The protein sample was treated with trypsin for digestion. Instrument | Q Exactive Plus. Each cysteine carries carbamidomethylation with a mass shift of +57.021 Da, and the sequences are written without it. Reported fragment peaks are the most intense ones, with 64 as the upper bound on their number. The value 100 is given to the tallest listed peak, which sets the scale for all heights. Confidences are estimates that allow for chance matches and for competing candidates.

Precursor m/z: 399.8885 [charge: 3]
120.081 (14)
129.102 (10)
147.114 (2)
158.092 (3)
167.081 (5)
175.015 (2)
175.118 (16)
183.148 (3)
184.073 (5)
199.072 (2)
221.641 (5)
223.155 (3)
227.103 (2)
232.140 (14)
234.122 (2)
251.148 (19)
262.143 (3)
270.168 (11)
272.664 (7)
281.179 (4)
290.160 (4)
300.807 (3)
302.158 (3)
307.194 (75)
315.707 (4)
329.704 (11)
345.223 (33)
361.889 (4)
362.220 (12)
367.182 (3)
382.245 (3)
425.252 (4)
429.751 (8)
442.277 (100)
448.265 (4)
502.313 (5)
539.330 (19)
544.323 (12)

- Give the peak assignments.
    175.118 y1 +R
  232.140 y2 +G
  345.223 y3 +L
  442.277 y4 +P
  221.641 y4^2
  539.330 y5 +P
  270.168 y5^2
  158.092 y1-NH3
  425.252 y4-NH3
  429.751 y8-H3PO4^2
  362.220 b3-NH3
  281.179 b5-H3PO4^2
  329.704 b6-H3PO4^2
  223.155 internal LH-CO
  251.148 internal LH

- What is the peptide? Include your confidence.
  1) KLHLS[Phospho]PPLGR (almost certain, 99%)

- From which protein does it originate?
  Microtubule-associated serine/threonine-protein kinase 2 (MAST2, Q6P0Q8), residues 1377 to 1386.

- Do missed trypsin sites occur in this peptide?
  Yes; the enzyme missed 1, after K1.

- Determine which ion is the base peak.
  m/z 442.277, ion y4, the last 4 residues (PLGR), charge 1+.